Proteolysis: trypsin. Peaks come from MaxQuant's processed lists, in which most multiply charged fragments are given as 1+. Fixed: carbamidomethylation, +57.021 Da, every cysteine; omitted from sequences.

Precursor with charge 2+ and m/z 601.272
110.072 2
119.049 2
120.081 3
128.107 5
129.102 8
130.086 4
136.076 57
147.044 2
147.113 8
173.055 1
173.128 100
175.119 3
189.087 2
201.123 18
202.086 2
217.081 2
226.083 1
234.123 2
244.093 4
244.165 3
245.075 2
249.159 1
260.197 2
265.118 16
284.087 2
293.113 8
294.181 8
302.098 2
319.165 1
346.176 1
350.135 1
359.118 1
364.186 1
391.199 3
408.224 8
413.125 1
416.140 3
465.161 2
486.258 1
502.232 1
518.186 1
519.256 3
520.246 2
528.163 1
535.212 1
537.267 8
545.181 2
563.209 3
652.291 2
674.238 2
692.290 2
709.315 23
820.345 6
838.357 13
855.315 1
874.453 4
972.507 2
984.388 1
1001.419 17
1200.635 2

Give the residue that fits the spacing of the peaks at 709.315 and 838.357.
Gap 129.042: glutamate (E), residue mass 129.043.

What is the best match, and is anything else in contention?
1. SIYEGDENFK | 99%

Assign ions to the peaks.
120.081 (F immonium), 129.102 (y1-H2O), 130.086 (y1-NH3), 136.076 (Y immonium), 147.113 (y1), 173.055 (GD internal), 173.128 (a2), 201.123 (b2), 217.081 (DE-CO internal), 226.083 (EN-H2O internal), 244.093 (EN internal), 245.075 (DE internal), 265.118 (YE-CO internal), 284.087 (EGD-H2O internal), 293.113 (YE internal), 294.181 (y2), 302.098 (EGD internal), 346.176 (b3-H2O), 350.135 (YEG internal), 359.118 (DEN internal), 364.186 (b3), 391.199 (y3-NH3), 408.224 (y3), 416.140 (GDEN internal), 465.161 (YEGD internal), 519.256 (y4-H2O), 537.267 (y4), 652.291 (y5), 692.290 (y6-NH3), 709.315 (y6), 820.345 (y7-H2O), 838.357 (y7), 984.388 (y8-NH3), 1001.419 (y8)

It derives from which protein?
RWD domain-containing protein 4 (LOC118267143, A0A2H1VUK2, Spodoptera frugiperda), residues 17 to 26 (other genes whose proteins hold it: 1).